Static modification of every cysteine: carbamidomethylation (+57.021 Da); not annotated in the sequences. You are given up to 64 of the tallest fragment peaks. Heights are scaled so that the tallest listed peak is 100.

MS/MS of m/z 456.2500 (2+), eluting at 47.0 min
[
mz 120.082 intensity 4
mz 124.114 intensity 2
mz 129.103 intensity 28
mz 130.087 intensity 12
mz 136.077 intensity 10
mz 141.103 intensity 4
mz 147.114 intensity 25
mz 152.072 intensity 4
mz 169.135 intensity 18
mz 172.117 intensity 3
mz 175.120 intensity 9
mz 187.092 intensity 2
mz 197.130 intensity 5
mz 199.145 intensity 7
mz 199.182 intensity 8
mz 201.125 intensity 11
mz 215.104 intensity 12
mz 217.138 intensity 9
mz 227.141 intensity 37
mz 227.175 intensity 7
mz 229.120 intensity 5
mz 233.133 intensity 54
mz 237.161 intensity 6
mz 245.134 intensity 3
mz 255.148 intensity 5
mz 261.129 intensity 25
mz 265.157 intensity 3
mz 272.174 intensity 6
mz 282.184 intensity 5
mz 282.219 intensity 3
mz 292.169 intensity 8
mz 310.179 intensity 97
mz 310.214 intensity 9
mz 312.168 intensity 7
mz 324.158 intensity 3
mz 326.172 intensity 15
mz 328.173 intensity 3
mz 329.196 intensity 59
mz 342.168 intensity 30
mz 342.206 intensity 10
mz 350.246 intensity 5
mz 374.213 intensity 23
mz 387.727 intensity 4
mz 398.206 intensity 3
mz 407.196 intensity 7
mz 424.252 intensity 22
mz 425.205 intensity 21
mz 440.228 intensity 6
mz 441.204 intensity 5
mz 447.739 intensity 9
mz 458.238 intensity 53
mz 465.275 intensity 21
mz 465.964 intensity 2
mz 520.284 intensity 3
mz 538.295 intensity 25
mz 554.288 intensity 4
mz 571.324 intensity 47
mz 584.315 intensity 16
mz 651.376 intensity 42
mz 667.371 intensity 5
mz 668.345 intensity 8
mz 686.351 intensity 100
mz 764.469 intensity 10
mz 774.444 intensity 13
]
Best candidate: M(+15.99)LLIDYK
Est. probability: 0.90
Calculated monoisotopic mass: 910.4834 Da; Error: +2.3 ppm; Share of listed intensity explained: 45%; Taxon: Homo sapiens; Observed mass: 910.485 Da; Order not shown by the fragments: none
Ion assignments: 129.103 = y1-18, 130.087 = y1-17, 136.077 = Imm-Y, 147.114 = y1, 197.130 = b2-64, 233.133 = a2, 261.129 = b2, 292.169 = y2-18, 310.179 = y2, 310.214 = b3-64, 342.206 = LID internal, 374.213 = b3, 407.196 = y3-18, 424.252 = precursor-64^2+, 425.205 = y3, 447.739 = precursor-17^2+, 520.284 = y4-18, 538.295 = y4, 584.315 = b5-18, 651.376 = y5, 764.469 = y6

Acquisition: Origin (species): Homo sapiens. Proteins were cut into peptides with trypsin. Acquired with HCD fragmentation.